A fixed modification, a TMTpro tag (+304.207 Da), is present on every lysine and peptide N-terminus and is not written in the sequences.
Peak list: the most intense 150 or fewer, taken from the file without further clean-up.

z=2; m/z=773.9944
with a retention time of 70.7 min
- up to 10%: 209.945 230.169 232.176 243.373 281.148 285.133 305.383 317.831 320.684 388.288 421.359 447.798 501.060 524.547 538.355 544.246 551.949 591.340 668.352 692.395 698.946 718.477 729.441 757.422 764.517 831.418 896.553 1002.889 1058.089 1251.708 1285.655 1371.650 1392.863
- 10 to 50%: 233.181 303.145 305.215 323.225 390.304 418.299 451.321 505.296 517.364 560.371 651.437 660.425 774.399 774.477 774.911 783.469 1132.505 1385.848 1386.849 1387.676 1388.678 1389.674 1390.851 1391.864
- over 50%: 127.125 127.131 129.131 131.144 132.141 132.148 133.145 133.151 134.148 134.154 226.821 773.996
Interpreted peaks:
127.125	reporter
127.131	reporter
129.131	reporter
131.144	reporter
132.141	reporter
132.148	reporter
133.145	reporter
133.151	reporter
134.148	reporter
134.154	reporter
305.215	cleaved tag
390.304	a(1)+
418.299	b(1)+
451.321	y(1)+
517.364	b(2)+
538.355	y(2)+
651.437	y(3)+
764.517	y(4)+
773.996	p++
783.469	b(4)+
896.553	b(5)+
Putative peptide: LVHEILSK (confident, 99%)
Precursor error: +0.2 ppm; Share of listed intensity explained: 57%; Source protein: Uncharacterized protein (Bd2680, Q6MJT8); Location: 297-304

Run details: This one is from Bdellovibrio bacteriovorus HD100. Conditions of this sample: strain: HD100 and K-12 MG1655; material: cell pellet; genotype: wild type; medium: Ca/HEPES buffer. The protein sample was treated with trypsin for digestion. Measured on Orbitrap Fusion Lumos.